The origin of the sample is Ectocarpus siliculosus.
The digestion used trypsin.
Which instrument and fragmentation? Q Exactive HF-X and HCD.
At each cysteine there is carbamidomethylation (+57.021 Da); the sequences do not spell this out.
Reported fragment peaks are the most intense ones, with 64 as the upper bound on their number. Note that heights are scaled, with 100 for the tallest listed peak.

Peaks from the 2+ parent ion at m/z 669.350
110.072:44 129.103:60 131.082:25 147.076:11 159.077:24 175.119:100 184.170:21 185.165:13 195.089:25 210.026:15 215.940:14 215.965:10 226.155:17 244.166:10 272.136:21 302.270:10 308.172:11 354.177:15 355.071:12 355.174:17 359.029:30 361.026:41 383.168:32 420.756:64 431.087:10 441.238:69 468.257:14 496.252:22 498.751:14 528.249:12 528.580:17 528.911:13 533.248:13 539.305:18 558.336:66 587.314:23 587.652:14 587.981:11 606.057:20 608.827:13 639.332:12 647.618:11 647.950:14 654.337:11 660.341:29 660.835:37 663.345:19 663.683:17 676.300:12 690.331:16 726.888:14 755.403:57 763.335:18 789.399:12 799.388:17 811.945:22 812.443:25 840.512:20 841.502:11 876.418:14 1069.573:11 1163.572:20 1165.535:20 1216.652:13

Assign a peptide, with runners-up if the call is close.
VIEDARDNLHR [95%]

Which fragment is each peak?
175.119 is y1, 539.305 is y4, 654.337 is y5, 441.238 is y7 2+, 498.751 is y8 2+, 799.388 is b7, 1163.572 is b10, 185.165 is a2, 660.341 is parent-H2O 2+, 660.835 is parent-NH3 2+, 110.072 is immonium H

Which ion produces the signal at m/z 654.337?
The ion y5 accounts for m/z 654.337: the last 5 residues (DNLHR), charge 1+.